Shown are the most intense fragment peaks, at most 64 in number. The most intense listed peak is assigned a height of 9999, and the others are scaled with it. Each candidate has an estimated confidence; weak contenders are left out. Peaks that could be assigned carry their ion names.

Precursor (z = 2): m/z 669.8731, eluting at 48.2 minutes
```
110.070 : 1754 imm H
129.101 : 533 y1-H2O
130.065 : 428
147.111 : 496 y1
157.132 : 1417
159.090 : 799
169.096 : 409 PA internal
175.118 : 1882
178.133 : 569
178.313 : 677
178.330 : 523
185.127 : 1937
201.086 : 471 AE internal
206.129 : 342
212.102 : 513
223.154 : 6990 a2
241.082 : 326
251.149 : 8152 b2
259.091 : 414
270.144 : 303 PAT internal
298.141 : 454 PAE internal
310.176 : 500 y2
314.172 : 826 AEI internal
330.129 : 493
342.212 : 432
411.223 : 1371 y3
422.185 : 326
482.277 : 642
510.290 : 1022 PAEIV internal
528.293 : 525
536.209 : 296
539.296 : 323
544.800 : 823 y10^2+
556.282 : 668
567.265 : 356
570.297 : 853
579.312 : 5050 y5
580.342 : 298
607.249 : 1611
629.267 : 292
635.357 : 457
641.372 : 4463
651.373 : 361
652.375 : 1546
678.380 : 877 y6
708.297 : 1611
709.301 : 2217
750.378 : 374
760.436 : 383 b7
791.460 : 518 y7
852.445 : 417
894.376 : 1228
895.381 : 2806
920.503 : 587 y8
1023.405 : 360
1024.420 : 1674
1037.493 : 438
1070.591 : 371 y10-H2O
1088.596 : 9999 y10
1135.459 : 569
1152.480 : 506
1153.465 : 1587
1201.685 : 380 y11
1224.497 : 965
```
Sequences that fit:
1. HLPAEIVPATYK | near certain, 99%
Mods: none
Calculated monoisotopic mass: 1337.7343 Da
Intensity explained: 52%
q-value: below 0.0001
Specificity: one end was not made by the enzyme
Order not shown by the fragments: P3-A4, P8-A9

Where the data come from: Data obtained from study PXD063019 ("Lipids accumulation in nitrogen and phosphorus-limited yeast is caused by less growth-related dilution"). The study covers Yarrowia lipolytica and Rhodotorula toruloides. Recorded for this sample: strain: IFO0880; material: cells; method: label-free data-dependent acquisition, Orbitrap Fusion Lumos. The proteins had been digested by trypsin. Frag. method: HCD.